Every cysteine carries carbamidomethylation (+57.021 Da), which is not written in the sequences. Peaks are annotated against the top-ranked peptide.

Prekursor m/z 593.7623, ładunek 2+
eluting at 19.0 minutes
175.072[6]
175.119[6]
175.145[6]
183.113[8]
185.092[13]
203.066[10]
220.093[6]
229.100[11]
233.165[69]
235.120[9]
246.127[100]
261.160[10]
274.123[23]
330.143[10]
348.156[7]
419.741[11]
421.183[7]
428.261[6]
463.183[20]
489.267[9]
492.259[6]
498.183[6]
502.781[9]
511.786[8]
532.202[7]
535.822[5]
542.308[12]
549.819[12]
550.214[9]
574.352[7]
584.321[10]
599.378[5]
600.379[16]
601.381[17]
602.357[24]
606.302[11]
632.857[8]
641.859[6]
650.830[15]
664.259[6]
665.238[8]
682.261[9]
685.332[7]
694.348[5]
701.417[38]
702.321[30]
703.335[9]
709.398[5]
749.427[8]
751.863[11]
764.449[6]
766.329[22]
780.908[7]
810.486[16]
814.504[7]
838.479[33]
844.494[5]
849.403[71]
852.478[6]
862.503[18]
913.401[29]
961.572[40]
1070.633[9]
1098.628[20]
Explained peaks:
- y(1)+, 175.119
- y(4)+, 492.259
- y(5)+, 606.302
- y(6)+, 766.329
- y(7)+, 913.401
- b(2)+, 274.123
- b(3)+, 421.183
- y(4)-CH4SO+, 428.261
- y(7)-CH4SO+, 849.403
- a(2)+, 246.127
Sequence: CLFCNAVM[Oxidation]R (0.99)
Mods: oxidation on M8
Molecular formula: C48H79N15O14S3
Monoisotopic mass: 1185.5093 Da
Bond coverage: 5 of 8
Residues whose order the peaks leave open: C1-L2, A6-M8

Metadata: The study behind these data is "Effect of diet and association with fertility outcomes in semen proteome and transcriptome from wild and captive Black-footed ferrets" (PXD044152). Source species: Mustela nigripes. Semen from wild and captive black-footed ferrets kept on different diets (wild prairie dog diet, control horsemeat diet, vitamin E supplemented diet, carcass diet) was profiled by proteomics and transcriptomics to explore links between diet, captivity and fertility. For proteomics, semen from animals of the same diet group was pooled because protein amounts were small. The proteins had been digested by trypsin.